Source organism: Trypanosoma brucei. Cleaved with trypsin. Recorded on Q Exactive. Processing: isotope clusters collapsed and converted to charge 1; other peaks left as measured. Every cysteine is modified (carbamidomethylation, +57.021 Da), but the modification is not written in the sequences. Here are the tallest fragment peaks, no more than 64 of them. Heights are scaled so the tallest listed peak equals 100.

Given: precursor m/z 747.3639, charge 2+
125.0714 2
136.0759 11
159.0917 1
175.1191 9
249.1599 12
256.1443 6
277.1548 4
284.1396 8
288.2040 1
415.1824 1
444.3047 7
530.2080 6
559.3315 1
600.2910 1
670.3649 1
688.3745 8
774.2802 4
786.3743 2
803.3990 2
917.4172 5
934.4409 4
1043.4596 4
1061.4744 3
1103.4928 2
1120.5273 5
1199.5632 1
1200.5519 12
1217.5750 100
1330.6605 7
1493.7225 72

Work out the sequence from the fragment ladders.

The 2+ precursor at m/z 747.3639 corresponds to a neutral mass of 1492.713 Da.

With water plus a proton (19.018) as the starting point, the y ladder from the C-terminus reads:
y1 175.1191: +156.1013 = R
y3 444.3047: +269.1856 = a gap (could be L/I + R, in either order)
y4 559.3315: +115.0268 = D
y5 688.3745: +129.0430 = E
y6 803.3990: +115.0245 = D
y7 934.4409: +131.0419 = M
y8 1120.5273: +186.0864 = W
y9 1217.5750: +97.0477 = P
y10 1330.6605: +113.0855 = L/I
Interval from the last y ion to the full peptide (MH+): 163.06 = Y

Reading, N- to C-terminus: YLPWMDED(269.1856 Da)R (unresolved stretches are given as masses). Leu and Ile weigh the same, so both are written L.

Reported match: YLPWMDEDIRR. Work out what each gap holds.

IR weighs 269.185, for the gap of 269.1856.
Its calculated mass is 1492.713 Da, and the precursor gives 1492.713.

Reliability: secure, 99%
Ion assignments:
136.0759	Imm-Y
159.0917	Imm-W
175.1191	y1
249.1599	a2
256.1443	PW-CO internal
277.1548	b2
284.1396	PW internal
415.1824	PWM internal
444.3047	y3
530.2080	PWMD internal
559.3315	y4
600.2910	y9-H2O++
670.3649	y5-H2O
688.3745	y5
774.2802	PWMDED internal
786.3743	y6-NH3
803.3990	y6
917.4172	y7-NH3
934.4409	y7
1103.4928	y8-NH3
1120.5273	y8
1199.5632	y9-H2O
1200.5519	y9-NH3
1217.5750	y9
1330.6605	y10
1493.7225	prec